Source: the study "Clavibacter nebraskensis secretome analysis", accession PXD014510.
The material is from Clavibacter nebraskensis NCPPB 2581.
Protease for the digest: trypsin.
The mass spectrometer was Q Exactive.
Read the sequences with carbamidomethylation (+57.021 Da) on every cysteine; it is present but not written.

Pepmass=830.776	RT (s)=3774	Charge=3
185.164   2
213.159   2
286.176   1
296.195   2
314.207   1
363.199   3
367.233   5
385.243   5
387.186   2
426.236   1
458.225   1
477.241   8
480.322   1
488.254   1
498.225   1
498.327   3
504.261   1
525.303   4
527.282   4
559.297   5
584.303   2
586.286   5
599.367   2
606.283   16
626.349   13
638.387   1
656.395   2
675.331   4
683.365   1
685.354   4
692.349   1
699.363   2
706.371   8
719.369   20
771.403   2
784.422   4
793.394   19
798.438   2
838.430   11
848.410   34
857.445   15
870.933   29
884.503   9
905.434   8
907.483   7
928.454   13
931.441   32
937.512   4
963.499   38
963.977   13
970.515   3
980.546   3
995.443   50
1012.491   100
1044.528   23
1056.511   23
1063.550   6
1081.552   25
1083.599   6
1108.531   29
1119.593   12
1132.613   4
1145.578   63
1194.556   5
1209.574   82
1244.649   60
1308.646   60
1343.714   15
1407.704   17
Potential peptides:
#1 IVTAITGLDAQVVTLM[Oxidation]EIENSTR (almost certain)
Mods: oxidation on M16
Matched intensity: 58%
Bonds covered: 16 of 22
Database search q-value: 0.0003
Protein's organism: Clavibacter nebraskensis
Observed mass: 2489.306 Da
Order taken from the database: I1-V2, T6-G7, L8-D9, A10-Q11, S21-R23
Matched peaks: 185.164 a2 | 213.159 b2 | 286.176 int(TAI) | 296.195 b3-H2O | 314.207 b3 | 363.199 y3 | 367.233 b4-H2O | 385.243 b4 | 387.186 int(TGLD) | 477.241 y4 | 480.322 b5-H2O | 498.225 y8^2+ | 498.327 b5 | 606.283 y5 | 638.387 b7-H2O | 656.395 b7 | 719.369 y6 | 848.410 y7 | 884.503 b9 | 931.441 y8-CH4SO | 995.443 y8 | 1044.528 y19-H2O^2+ | 1083.599 b11 | 1108.531 y9 | 1145.578 y10-CH4SO | 1209.574 y10 | 1244.649 y11-CH4SO | 1308.646 y11 | 1343.714 y12-CH4SO | 1407.704 y12